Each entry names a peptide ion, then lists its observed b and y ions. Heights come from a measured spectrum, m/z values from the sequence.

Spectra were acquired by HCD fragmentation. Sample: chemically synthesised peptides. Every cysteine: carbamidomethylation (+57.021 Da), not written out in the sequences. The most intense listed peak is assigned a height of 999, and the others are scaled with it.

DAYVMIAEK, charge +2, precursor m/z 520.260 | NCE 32
147.113	478	y(1)
187.071	516	b(2)
276.155	153	y(2)
347.193	519	y(3)
350.135	369	b(3)
427.228	22	y(7)(2+)
449.203	89	b(4)
460.277	295	y(4)
580.244	18	b(5)
591.317	999	y(5)
690.385	645	y(6)
693.328	24	b(6)
764.365	20	b(7)
853.449	443	y(7)
924.486	26	y(8)

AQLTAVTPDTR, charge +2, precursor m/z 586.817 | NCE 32
175.119	659	y(1)
200.103	999	b(2)
276.167	529	y(2)
313.187	210	b(3)
380.203	29	y(7)(2+)
485.272	77	b(5)
488.246	188	y(4)
584.340	9	b(6)
589.294	342	y(5)
688.362	320	y(6)
759.400	273	y(7)
860.447	762	y(8)
897.468	15	b(9)
973.531	569	y(9)

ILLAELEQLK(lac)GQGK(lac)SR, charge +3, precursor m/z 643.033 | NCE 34
175.119	645	y(1)
227.175	465	b(2)
262.151	122	y(2)
340.259	96	b(3)
462.267	84	y(3)
519.289	252	y(4)
540.339	105	b(5)
647.347	122	y(5)
704.369	999	y(6)
782.466	78	b(7)
904.485	437	y(7)
910.524	107	b(8)
1017.569	206	y(8)
1145.627	80	y(9)